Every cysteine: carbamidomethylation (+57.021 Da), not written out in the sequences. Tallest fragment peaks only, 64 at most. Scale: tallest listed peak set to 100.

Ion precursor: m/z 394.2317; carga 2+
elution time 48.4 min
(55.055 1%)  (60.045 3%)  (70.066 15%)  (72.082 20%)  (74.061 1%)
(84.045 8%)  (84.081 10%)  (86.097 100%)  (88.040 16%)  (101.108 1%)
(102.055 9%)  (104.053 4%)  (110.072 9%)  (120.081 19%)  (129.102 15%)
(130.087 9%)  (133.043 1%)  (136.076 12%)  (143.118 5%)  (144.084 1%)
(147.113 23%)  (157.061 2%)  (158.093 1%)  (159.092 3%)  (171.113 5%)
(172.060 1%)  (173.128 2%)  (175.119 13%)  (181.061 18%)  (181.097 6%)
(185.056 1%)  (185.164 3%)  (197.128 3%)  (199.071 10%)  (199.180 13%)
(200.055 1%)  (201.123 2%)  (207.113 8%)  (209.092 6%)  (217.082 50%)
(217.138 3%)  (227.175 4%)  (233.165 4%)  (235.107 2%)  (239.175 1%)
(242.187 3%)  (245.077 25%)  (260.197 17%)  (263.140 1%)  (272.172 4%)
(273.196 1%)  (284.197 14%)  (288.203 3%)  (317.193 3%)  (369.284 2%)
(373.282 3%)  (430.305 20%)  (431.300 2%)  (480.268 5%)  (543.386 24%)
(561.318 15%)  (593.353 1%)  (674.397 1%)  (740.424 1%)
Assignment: DELGLLK
Confidence in the match: 0.99
Calculated monoisotopic mass: 786.4487 Da | Bonds covered: 5 of 6 | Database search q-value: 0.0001 | Source protein: Co-chaperone DjlA N-terminal domain-containing protein (MXAN_5979, Q1CZQ9) | Residues: 111-117 | Stretches of unproven order: D1-E2
Labelled peaks: 147.113 y(1) +K | 260.197 y(2) +L | 373.282 y(3) +L | 430.305 y(4) +G | 543.386 y(5) +L | 245.077 b(2) +DE | 129.102 y(1)-H2O | 130.087 y(1)-NH3 | 242.187 y(2)-H2O | 88.040 a(1) | 217.082 a(2) | 143.118 internal LG-CO | 171.113 internal LG | 199.180 internal LL-CO | 227.175 internal LL | 284.197 internal LGL | 84.045 immonium E-H2O | 84.081 immonium K-NH3 | 86.097 immonium L/I | 101.108 immonium K | 102.055 immonium E

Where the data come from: Derived from Myxococcus xanthus DK 1622. The sample: strain: DK1622 derivative. Protease used: trypsin. These spectra were measured on Q Exactive.